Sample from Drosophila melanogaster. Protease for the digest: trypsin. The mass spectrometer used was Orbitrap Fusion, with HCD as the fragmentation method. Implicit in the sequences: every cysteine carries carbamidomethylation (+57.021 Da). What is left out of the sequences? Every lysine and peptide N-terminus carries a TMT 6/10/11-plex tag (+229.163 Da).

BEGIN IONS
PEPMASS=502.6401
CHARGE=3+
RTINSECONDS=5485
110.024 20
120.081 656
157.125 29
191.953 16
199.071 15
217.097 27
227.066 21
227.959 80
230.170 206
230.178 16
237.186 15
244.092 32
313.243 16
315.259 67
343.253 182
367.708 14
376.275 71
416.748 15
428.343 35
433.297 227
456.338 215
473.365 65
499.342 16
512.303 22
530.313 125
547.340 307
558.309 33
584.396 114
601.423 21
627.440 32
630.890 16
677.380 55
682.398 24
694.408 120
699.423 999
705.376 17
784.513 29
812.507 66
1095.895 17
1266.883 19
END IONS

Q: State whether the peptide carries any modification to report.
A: No modifications to list.

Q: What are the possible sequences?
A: LLQDLFNGK 99%

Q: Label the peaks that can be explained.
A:
* 699.423 = b4
* 120.081 = immonium F
* 547.340 = y3
* 433.297 = y2
* 456.338 = b2
* 230.170 = intact tag
* 343.253 = b1
* 530.313 = y3-NH3
* 694.408 = y4
* 584.396 = b3
* 376.275 = y1
* 315.259 = a1
* 812.507 = b5
* 677.380 = y4-NH3
* 428.343 = a2
* 244.092 = QD internal
* 784.513 = a5
* 682.398 = b4-NH3

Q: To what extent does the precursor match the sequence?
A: The calculated m/z is 502.6412, so the error is -2.3 ppm.